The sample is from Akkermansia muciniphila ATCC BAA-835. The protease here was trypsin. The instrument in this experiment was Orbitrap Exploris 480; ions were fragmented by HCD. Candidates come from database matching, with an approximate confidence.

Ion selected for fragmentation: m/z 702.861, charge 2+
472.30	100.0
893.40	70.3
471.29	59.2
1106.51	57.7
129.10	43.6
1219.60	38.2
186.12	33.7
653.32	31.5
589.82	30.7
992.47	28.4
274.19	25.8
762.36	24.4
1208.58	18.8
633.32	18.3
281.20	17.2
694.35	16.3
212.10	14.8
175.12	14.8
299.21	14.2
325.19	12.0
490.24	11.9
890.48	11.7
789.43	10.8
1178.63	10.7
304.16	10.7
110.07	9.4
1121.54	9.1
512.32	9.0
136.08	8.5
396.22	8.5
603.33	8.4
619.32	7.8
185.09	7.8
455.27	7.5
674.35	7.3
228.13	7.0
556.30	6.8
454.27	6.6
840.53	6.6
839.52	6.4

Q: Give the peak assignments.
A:
893.40 → y7
1106.51 → y9
1219.60 → y10
186.12 → b2
992.47 → y8
762.36 → y6
633.32 → y5
281.20 → b3-H2O
694.35 → parent-NH3++
175.12 → y1
299.21 → b3
304.16 → y2
512.32 → b5
396.22 → b4-NH3
674.35 → y11++
228.13 → LN internal

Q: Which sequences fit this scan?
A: GKLNVMESLEER
Reliability: firm, 99%
Competing matches: n/a

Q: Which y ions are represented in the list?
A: y1, y2, y5, y6, y7, y8, y9, y10 and y11.

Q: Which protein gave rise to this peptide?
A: Cytidyltransferase-related domain protein (Amuc_1747, B2UMK9), residues 45 to 56.

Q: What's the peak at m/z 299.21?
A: The signal at m/z 299.21 is annotated b3: the first 3 residues (GKL), charge 1+.

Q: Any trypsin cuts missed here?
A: Number missed: 1, directly after K2.